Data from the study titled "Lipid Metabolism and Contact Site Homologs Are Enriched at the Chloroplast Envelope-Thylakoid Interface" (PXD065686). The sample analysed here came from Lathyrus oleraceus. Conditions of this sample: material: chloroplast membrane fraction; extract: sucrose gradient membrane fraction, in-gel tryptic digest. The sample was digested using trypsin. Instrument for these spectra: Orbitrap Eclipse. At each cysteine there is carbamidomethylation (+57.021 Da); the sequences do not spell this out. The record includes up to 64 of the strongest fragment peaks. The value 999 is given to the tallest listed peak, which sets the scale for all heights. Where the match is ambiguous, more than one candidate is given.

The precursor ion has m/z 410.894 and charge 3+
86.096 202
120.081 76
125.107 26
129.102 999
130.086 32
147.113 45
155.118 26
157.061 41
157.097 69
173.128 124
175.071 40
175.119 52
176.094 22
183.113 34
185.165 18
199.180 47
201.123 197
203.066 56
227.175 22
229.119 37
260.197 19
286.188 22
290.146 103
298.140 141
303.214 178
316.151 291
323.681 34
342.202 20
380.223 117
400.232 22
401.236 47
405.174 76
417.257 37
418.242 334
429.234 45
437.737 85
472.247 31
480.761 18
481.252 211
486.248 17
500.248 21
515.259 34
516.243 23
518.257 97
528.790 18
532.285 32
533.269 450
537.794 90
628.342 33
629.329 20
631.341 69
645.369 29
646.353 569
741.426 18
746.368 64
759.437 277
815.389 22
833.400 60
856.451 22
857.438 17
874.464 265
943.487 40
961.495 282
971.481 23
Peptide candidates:
#1 GVLSDLLDN(deam)RK 99%
PTMs: deamidation on N9
Elemental formula: C52H91N15O19
Theoretical neutral mass: 1229.6616 Da
Protein: ATP synthase subunit b, chloroplastic (atpF, P08214)
Position in protein: 36-46
Species: Pisum sativum
Measured neutral mass: 1229.660 Da
Identified fragments: 147.113: y1, 303.214: y2, 418.242: y3, 533.269: y4, 646.353: y5, 323.681: y5^2, 759.437: y6, 380.223: y6^2, 874.464: y7, 437.737: y7^2, 961.495: y8, 481.252: y8^2, 537.794: y9^2, 157.097: b2, 130.086: y1-NH3, 286.188: y2-NH3, 400.232: y3-H2O, 515.259: y4-H2O, 516.243: y4-NH3, 628.342: y5-H2O, 629.329: y5-NH3, 741.426: y6-H2O, 856.451: y7-H2O, 857.438: y7-NH3, 943.487: y8-H2O, 528.790: y9-H2O^2, 129.102: a2, 173.128: internal LS-CO, 175.071: internal SD-CO, 183.113: internal LS-H2O, 199.180: internal LL-CO, 201.123: internal LS, 203.066: internal SD, 227.175: internal LL, 229.119: internal DL, 298.140: internal LSD-H2O, 316.151: internal LSD, 342.202: internal DLL, 429.234: internal LSDL, 500.248: internal LDN(deam)R, 86.096: immonium L/I